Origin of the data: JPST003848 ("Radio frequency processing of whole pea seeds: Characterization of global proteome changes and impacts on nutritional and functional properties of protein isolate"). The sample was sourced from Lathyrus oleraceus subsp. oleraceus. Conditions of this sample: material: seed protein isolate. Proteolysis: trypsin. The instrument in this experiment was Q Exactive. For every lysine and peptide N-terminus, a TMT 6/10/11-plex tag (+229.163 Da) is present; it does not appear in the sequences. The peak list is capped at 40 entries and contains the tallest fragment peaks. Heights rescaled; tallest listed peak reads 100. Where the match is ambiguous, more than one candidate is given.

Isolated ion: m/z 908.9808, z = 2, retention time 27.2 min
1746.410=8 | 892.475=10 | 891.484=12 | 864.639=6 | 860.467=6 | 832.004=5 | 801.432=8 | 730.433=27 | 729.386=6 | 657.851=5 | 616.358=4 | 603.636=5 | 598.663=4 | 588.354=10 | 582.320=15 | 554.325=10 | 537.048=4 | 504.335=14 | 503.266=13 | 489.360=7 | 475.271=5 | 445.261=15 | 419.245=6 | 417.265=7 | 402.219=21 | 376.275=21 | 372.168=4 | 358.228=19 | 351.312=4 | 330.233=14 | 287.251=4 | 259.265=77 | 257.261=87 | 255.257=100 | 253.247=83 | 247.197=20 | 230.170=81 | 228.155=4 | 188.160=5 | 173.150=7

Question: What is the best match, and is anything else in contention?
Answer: QSHFASAEPEQK
Confidence: 99%
Not ruled out: -

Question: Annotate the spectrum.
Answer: 230.170 (intact tag); 330.233 (a1); 358.228 (b1); 376.275 (y1); 417.265 (a2); 445.261 (b2); 504.335 (y2); 554.325 (a3); 582.320 (b3); 729.386 (b4); 730.433 (y4)

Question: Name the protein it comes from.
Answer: Convicilin (CVCA, P13915, Pisum sativum), residues 541 to 552; it is shared, with other genes numbering 1.

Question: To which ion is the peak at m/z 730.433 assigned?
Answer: The signal at m/z 730.433 is annotated y4: the last 4 residues (PEQK), charge 1+.

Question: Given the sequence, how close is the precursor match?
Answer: Theoretical m/z = 908.9833, thus error = -2.8 ppm.